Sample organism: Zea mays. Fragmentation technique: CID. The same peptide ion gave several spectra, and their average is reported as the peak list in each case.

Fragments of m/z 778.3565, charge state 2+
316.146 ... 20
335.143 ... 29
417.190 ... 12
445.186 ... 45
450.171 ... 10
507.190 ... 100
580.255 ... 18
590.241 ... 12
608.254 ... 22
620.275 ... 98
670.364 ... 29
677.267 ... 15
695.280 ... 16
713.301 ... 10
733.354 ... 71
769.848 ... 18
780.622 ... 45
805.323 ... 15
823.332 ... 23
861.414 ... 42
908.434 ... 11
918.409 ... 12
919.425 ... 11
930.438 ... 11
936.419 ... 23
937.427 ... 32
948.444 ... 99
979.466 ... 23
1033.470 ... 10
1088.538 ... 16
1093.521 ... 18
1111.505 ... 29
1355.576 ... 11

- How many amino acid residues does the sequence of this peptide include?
  A total of 13 residues.

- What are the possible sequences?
  SLDEYSQILGDC[Carbamidomethyl]R (prob. 99%)

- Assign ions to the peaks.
  507.190 is y(4)+, 948.444 is y(8)+, 620.275 is y(5)+, 733.354 is y(6)+, 445.186 is b(4)+, 861.414 is y(7)+, 1111.505 is y(9)+, 335.143 is y(2)+, 823.332 is b(7)+, 936.419 is b(8)+, 608.254 is b(5)+, 316.146 is b(3)+, 580.255 is a(5)+, 695.280 is b(6)+, 805.323 is b(7)-H2O+, 677.267 is b(6)-H2O+, 417.190 is a(4)+, 590.241 is b(5)-H2O+, 918.409 is b(8)-H2O+, 1355.576 is y(11)+, 930.438 is y(8)-H2O+, 919.425 is b(8)-H2O+ iso1, 908.434 is a(8)+, 450.171 is y(3)+

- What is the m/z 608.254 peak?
  m/z 608.254 is due to b(5)+, that is, the first 5 residues (SLDEY), charge 1+.

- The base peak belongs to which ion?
  That's y(4)+ at m/z 507.190, in other words the last 4 residues (GDCR), charge 1+.

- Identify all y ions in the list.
  y2, y3, y4, y5, y6, y7, y8, y9 and y11.